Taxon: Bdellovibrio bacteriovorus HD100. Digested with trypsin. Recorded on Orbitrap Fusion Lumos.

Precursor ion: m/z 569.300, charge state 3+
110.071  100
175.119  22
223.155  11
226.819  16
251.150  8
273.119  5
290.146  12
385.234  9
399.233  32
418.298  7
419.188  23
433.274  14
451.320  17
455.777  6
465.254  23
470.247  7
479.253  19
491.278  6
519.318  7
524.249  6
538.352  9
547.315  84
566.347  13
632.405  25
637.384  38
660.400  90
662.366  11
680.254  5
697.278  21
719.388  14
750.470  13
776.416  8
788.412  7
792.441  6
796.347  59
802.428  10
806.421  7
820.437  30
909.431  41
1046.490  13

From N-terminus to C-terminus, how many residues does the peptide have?
Its length is 12 residues.

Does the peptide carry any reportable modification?
Yes, the peptide bears a TMTpro tag on the N-terminus.

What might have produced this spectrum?
[+304.2071]-GANIHIVYDEDR
Probability: 0.99
Other contenders: none found

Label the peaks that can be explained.
175.12 y1
290.15 y2
419.19 y3
697.28 y5
796.35 y6
909.43 y7
1046.49 y8
433.27 b2
547.32 b3
660.40 b4
399.23 b5++
455.78 b6++
273.12 y2-NH3
680.25 y5-NH3
519.32 a3
632.41 a4
223.16 int. IH-CO
251.15 int. IH
110.07 H immonium

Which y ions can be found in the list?
y1, y2, y3, y5, y6, y7 and y8.

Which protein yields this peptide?
Thiol:disulfide interchange protein tlpA (resA, Q6MJ38), residues 134 to 145.

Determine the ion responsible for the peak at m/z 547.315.
Ion: b3. m/z: 547.315. Corresponds to the first 3 residues (GAN), charge 1+.